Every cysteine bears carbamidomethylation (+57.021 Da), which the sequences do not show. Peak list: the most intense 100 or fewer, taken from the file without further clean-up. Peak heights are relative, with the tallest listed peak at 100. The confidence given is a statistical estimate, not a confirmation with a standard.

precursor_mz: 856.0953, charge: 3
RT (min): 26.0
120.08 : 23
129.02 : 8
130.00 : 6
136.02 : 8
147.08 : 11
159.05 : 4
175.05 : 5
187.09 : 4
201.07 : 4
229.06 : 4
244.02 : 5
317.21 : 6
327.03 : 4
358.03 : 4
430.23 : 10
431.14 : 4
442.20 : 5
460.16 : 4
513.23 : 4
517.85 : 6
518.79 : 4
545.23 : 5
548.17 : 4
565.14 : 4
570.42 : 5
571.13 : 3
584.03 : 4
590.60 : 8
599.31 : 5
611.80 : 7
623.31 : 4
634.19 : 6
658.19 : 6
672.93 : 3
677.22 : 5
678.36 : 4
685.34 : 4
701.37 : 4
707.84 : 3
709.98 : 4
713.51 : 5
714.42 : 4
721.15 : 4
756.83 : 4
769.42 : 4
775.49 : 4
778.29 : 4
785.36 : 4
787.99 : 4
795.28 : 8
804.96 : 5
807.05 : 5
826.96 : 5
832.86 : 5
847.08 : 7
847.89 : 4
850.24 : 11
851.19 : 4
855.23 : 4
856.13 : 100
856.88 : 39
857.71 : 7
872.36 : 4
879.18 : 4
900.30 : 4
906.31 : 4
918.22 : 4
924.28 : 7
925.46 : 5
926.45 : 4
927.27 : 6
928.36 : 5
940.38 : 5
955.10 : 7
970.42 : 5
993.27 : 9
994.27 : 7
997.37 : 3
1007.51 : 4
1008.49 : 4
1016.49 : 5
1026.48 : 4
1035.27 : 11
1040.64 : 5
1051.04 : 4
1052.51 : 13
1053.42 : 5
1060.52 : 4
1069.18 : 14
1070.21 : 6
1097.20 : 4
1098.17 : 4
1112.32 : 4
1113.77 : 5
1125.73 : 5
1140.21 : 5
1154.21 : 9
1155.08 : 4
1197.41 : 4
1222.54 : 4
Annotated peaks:
mz,ion
120.08,immonium F
129.02,a1 or y1-H2O
147.08,y1
317.21,y3
430.23,y4
431.14,y4 13C
545.23,y5
599.31,b11^2
611.80,y11^2
634.19,b5
658.19,y6
672.93,b12^2
685.34,y12^2
701.37,b13^2
721.15,b6
795.28,y7
850.24,precursor-H2O^3
924.28,y8
925.46,y8 13C
955.10,b17^2
993.27,b9
1052.51,y9
1053.42,y9 13C
1069.18,b19^2
1125.73,b20^2
1154.21,b21^2
1197.41,b11
1222.54,y11
Proposed peptide: RENFSSTGNFGFGIQEHIDLGIK [secure]
Chemical formula: C114H172N32O36; Calculated mass: 2565.2612 Da; Error: +1.1 ppm; Bonds covered: 15 of 22; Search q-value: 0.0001; From protein: Large ribosomal subunit protein uL5 (RpL11, P46222); Species: Drosophila melanogaster; Measured neutral mass: 2565.264 Da

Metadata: Species listed for the study: Drosophila melanogaster and Homo sapiens. Sample conditions: strain: S2. Proteins were digested with trypsin. Instrument for these spectra: Orbitrap Fusion. The fragment scans are low resolution (about ±0.5 m/z).